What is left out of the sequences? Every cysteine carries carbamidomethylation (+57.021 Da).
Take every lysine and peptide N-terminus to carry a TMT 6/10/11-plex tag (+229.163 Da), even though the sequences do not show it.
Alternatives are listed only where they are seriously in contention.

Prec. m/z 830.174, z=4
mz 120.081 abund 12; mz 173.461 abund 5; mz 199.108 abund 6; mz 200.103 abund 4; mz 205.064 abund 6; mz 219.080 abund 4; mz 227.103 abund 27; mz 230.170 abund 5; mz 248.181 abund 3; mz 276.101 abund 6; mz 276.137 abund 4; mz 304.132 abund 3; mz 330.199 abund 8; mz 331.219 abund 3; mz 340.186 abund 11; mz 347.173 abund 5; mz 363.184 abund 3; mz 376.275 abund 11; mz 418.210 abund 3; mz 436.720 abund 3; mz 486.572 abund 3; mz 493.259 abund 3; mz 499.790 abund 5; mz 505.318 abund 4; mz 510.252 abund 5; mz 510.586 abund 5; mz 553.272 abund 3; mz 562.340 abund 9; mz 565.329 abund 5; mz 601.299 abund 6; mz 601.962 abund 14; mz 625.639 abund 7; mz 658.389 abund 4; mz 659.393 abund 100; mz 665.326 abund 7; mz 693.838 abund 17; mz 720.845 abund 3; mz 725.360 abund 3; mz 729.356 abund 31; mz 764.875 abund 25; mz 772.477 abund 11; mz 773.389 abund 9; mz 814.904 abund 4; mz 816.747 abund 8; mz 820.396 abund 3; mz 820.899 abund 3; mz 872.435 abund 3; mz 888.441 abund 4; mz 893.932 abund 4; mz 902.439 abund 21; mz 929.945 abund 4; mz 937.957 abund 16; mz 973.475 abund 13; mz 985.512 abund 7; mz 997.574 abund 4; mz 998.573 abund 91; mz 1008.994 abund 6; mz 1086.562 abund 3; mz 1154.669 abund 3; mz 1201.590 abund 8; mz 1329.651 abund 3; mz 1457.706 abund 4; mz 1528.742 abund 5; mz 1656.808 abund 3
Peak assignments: y1+ +K (376.275), y2+ +E (505.318), y3+ +G (562.340), y4+ +P (659.393), y4++ (330.199), y5+ +I (772.477), y7+ +PE (998.573), y7++ (499.790), y9+ +GV (1154.669), b1+ +T (331.219), b3+ +PH (565.329), b4+ +C (725.360), b4++ (363.184), b5+ +F (872.435), b5++ (436.720), b6+ +L (985.512), b6++ (493.259), b7+ +T (1086.562), b8+ +D (1201.590), b8++ (601.299), b9+ +Q (1329.651), b9++ (665.326), b10++ +G (693.838), b11+ +A (1457.706), b11++ (729.356), b12+ +A (1528.742), b12++ (764.875), b13+ +Q (1656.808), b14++ +F (902.439), b15++ +A (937.957), b16++ +A (973.475), b17++ +A (1008.994), b11-NH3++ (720.845), b13-NH3++ (820.396), b14-NH3++ (893.932), int. PE-CO (199.108), int. AQ (200.103), int. M(+15.99)G (205.064), int. AM(+15.99) (219.080), int. PE (227.103), int. AM(+15.99)G (276.101), int. QF (276.137), int. M(+15.99)GV (304.132), int. PEI (340.186), int. AQF (347.173), int. AAQF (418.210), imm(F) (120.081), intact tag (230.170), b13-NH3++ isotope (820.899)
Peptide call: TPHCFLTDQGAAQFAAAM(+15.99)GVPEIPGEK
Confidence: 99%
Modifications: oxidation on M18; Calculated monoisotopic mass: 3316.6626 Da; Matched intensity: 87%; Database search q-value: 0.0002; Species: Homo sapiens; Measured neutral mass: 3316.667 Da

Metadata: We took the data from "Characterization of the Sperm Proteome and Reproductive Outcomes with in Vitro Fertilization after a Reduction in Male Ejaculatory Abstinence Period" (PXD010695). Derived from Homo sapiens. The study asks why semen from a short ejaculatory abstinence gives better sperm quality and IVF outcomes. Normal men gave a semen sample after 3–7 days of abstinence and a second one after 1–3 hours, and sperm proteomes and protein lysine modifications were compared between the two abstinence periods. Proteolysis was carried out with trypsin. MS2 spectra: HCD, acquired on Orbitrap Fusion.